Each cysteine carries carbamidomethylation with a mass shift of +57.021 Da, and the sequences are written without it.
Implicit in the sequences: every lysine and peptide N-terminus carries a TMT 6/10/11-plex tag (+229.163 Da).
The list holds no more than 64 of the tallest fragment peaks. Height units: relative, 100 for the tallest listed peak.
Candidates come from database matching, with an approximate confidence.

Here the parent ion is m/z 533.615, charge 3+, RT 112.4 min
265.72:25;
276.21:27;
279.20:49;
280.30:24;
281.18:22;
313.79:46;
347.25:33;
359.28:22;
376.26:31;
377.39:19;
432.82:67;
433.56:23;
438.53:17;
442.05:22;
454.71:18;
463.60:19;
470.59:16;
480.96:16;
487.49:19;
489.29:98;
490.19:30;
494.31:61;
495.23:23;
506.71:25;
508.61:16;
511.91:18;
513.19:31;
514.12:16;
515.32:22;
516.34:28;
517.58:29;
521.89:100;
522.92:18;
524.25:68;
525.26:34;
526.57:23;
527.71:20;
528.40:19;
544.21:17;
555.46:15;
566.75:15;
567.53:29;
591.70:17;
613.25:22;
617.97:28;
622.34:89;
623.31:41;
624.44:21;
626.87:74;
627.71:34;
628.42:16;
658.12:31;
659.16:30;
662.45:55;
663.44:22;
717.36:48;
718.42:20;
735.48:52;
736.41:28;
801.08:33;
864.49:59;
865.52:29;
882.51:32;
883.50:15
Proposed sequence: QQCAFIQFATR (99%)
Modified residues: only the fixed ones | Chemical formula: C68[13C]4H112N19[15N]O19S | Backbone bonds with an ion: 6 of 10 | Protein: Pre-mRNA-splicing factor RBM22 (RBM22, Q9NW64) | Measured neutral mass: 1597.823 Da
Interpreted peaks: 276.21 -> y2, 347.25 -> y3, 494.31 -> y4, 622.34 -> y5, 735.48 -> y6, 882.51 -> y7, 442.05 -> y7^2+, 717.36 -> b4, 864.49 -> b5, 432.82 -> b5^2+, 489.29 -> b6^2+, 626.87 -> b8^2+, 662.45 -> b9^2+, 617.97 -> b8-H2O^2+, 495.23 -> y4 iso1, 623.31 -> y5 iso1, 718.42 -> b4 iso1, 736.41 -> y6 iso1, 865.52 -> b5 iso1, 883.50 -> y7 iso1

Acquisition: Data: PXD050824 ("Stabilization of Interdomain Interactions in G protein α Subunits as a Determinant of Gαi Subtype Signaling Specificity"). The specimen is from Homo sapiens. Digestion protease: trypsin. The instrument was Orbitrap Fusion, and the fragmentation method was CID. Fragment tolerance: 0.5 m/z.